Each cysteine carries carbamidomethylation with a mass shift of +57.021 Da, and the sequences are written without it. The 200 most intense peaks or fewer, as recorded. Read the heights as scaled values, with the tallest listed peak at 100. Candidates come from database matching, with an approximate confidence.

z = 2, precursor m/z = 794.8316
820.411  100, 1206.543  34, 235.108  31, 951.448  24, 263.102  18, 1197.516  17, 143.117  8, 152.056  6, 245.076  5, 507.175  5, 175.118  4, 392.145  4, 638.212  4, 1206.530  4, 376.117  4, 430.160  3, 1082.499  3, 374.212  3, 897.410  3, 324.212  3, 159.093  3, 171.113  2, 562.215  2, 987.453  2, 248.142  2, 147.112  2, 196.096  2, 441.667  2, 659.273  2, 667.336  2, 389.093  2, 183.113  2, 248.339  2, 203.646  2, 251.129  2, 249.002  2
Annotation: 175.118 y1 +R, 374.212 y3 +AQ, 820.411 y6 +PYW, 951.448 y7 +M, 1082.499 y8 +M, 1197.516 y9 +D, 263.102 b2 +DF, 392.145 b3 +E, 507.175 b4 +D, 638.212 b5 +M, 235.108 a2, 245.076 int. ED, 376.117 int. EDM, 159.093 imm. W
Rank 1: DFEDMMPYWAQR
Estimated confidence: 99%
Molecular formula: C71H97N17O21S2
Error: +0.0 ppm
Explained intensity: 70%
Cleavages seen: 7 of 11
Source protein: Stress-induced protein 1 (sip-1, Q20363)
Species: Caenorhabditis elegans
Neutral mass: 1587.649 Da
Order taken from the database: D1-F2, P7-W9, A10-Q11

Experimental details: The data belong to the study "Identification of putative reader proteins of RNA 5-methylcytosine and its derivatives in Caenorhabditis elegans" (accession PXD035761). The biological source of the sample is Caenorhabditis elegans. Conditions of this sample: material: whole worm lysate, RNA bait pulldown; time: gravid adult; medium: NGM plates with E. coli HB101. Peptides were generated by digestion with trypsin. Instrument: Q Exactive. Peaks come from MaxQuant's processed lists, in which most multiply charged fragments are given as 1+.